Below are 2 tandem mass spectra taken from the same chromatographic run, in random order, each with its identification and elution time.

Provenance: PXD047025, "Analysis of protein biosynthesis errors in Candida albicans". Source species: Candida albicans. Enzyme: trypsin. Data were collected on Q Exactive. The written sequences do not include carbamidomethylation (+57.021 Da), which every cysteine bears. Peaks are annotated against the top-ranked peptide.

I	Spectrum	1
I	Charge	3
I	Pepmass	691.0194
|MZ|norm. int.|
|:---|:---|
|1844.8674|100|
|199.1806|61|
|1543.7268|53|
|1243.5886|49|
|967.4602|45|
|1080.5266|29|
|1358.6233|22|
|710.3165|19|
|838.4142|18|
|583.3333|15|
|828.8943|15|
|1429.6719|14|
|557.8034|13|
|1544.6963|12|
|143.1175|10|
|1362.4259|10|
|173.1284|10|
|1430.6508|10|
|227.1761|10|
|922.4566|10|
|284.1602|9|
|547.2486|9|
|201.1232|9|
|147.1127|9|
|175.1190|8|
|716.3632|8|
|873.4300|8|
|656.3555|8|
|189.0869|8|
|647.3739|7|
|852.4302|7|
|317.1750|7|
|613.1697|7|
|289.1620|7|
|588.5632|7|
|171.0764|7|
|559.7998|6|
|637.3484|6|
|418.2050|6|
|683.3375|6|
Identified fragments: 171.08 int(ST-H2O), 173.13 int(IS-CO), 175.12 y_1, 189.09 int(ST), 199.18 a_2, 201.12 int(IS), 227.18 b_2, 289.16 y_2, 418.21 y_3, 547.25 y_4, 710.32 y_5, 828.89 y_13++, 838.41 y_6, 967.46 y_7, 1080.53 y_8, 1243.59 y_9, 1358.62 y_10, 1429.67 y_11, 1543.73 y_12, 1844.87 y_15
Proposed sequence: LISTINAN[Deamidated]YIEKYEENR
Reliability: very strong
Retention time: 55.8 min

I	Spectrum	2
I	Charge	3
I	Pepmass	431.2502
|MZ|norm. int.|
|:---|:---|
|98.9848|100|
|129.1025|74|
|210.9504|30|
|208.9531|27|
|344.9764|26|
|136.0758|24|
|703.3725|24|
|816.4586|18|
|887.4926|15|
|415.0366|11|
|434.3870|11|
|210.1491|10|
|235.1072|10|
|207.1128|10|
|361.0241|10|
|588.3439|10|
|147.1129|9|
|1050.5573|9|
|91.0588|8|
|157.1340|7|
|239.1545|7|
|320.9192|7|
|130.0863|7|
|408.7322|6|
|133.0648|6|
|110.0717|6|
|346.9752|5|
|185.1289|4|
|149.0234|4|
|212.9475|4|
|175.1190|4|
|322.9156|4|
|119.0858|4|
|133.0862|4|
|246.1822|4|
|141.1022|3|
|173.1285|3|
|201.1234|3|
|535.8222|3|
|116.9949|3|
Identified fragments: 129.10 y_1-H2O, 130.09 y_1-NH3, 136.08 immonium Y, 147.11 y_1, 246.18 y_2, 408.73 y_7++, 588.34 y_5, 703.37 y_6, 816.46 y_7, 887.49 y_8, 1050.56 y_9
Proposed sequence: LKYALN[Deamidated]GREVK
Reliability: very strong
Retention time: 24.9 min